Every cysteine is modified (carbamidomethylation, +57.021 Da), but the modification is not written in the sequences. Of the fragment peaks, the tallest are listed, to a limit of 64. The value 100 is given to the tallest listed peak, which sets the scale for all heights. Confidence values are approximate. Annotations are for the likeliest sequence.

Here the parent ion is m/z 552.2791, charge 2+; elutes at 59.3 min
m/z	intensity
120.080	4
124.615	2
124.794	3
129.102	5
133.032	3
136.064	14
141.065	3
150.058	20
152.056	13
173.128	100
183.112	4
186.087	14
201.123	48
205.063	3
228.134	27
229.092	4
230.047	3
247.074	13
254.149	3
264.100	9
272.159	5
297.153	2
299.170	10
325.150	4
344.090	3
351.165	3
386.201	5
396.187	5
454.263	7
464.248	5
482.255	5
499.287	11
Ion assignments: 150.058 -> y1, 173.128 -> a2, 183.112 -> b2-H2O, 186.087 -> int AN, 201.123 -> b2, 228.134 -> int NL, 229.092 -> int NN, 247.074 -> y2-NH3, 254.149 -> b3-H2O, 264.100 -> y2, 272.159 -> b3, 299.170 -> int LAN, 386.201 -> b4, 482.255 -> b5-NH3, 499.287 -> b5
Sequence: SLANLNLNNM
Conf.: 0.99
Molecular formula: C45H78N14O16S; Calculated mass: 1102.5441 Da; Cleavages seen: 6 of 9; Taxon: Homo sapiens; Order not shown by the fragments: S1-L2, N6-N8

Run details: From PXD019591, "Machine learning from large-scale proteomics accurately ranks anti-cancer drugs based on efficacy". Source species: Homo sapiens. Digestion was done with trypsin. Mass spectrometer: Q Exactive Plus.